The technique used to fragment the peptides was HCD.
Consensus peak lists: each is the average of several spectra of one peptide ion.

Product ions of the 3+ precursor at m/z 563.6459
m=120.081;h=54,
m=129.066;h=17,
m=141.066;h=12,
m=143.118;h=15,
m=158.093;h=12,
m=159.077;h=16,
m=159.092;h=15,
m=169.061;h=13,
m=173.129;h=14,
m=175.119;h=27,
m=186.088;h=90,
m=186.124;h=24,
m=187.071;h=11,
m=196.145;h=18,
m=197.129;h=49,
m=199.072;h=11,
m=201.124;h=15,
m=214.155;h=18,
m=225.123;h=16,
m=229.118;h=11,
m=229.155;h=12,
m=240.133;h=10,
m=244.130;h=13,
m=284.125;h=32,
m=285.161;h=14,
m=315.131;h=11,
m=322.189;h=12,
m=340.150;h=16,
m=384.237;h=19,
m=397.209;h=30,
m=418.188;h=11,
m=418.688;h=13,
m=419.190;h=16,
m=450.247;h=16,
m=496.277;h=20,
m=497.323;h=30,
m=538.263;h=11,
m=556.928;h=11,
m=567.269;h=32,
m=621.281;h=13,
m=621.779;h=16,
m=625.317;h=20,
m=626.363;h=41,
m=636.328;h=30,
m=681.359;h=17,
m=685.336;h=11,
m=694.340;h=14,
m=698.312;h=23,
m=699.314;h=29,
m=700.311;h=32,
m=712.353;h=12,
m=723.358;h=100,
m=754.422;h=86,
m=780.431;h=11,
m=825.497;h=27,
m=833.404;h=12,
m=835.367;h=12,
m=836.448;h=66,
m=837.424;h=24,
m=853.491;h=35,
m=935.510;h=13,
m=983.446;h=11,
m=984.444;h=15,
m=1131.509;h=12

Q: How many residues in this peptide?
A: A total of 13 residues.

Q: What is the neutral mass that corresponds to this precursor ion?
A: A neutral mass of 1687.916 Da follows from (m/z − 1.00728) × 3.

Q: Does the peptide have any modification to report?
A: Modifications to report: none.

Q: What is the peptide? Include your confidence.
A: RQVLEQVLSWQFR
Estimated confidence: 99%
Other candidates: none

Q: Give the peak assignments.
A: 120.081: imm. F; 158.093: y1-NH3+; 159.092: imm. W; 175.119: y1+; 322.189: y2+; 384.237: b3+; 450.247: y3+; 497.323: b4+; 626.363: b5+; 636.328: y4+; 723.358: y5+; 754.422: b6+; 825.497: a7+; 836.448: y6+; 853.491: b7+; 935.510: y7+

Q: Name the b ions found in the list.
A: b3, b4, b5, b6 and b7.

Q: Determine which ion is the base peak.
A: The m/z 723.358 peak is y5+, meaning the last 5 residues (SWQFR), charge 1+.

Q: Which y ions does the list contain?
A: y1, y2, y3, y4, y5, y6 and y7.

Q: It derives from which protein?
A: Ubiquinone biosynthesis accessory factor UbiT (ubiT, P64599), residues 30 to 42.